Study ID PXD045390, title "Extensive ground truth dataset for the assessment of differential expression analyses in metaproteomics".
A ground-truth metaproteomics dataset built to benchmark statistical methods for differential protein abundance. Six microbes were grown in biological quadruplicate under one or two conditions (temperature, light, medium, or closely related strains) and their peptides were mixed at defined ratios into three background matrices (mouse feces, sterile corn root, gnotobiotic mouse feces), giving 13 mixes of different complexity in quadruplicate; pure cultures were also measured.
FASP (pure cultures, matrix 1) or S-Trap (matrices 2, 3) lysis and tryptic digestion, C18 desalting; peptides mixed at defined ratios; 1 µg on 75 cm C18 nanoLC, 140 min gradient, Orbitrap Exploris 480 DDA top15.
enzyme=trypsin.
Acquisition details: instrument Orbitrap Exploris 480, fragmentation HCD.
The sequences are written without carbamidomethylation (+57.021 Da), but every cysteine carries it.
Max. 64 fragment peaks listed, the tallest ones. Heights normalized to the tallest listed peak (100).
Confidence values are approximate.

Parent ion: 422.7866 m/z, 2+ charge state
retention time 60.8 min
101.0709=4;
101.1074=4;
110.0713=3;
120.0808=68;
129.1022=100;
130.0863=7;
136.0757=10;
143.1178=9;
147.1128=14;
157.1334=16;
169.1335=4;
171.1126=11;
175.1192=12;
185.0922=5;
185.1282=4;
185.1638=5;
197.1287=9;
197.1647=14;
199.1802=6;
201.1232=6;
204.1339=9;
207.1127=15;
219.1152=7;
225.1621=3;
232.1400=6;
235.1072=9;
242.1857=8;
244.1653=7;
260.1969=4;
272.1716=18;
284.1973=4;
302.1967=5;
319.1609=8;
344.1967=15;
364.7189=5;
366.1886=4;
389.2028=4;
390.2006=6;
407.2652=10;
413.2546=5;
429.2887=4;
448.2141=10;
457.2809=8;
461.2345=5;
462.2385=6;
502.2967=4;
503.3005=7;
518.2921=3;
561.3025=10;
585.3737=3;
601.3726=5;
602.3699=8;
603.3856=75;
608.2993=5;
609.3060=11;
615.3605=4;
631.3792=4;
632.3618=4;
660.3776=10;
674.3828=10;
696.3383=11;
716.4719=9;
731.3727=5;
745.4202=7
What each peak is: 101.1074 -> a1 | 120.0808 -> immonium F | 129.1022 -> y1-H2O | 130.0863 -> y1-NH3 | 147.1128 -> y1 | 225.1621 -> b2-NH3 | 242.1857 -> b2 | 260.1969 -> y2 | 302.1967 -> y5++ | 344.1967 -> PVF internal | 407.2652 -> y3 | 457.2809 -> IPVF internal | 585.3737 -> b5 | 603.3856 -> y5 | 716.4719 -> y6
Call: KIPVFLK
Conf.: strong
Elemental formula: C43H73N9O8
Calculated monoisotopic mass: 843.5582 Da
Cleavages seen: 5 of 6
Precursor neutral mass: 843.559 Da
Order not shown by the fragments: P3-V4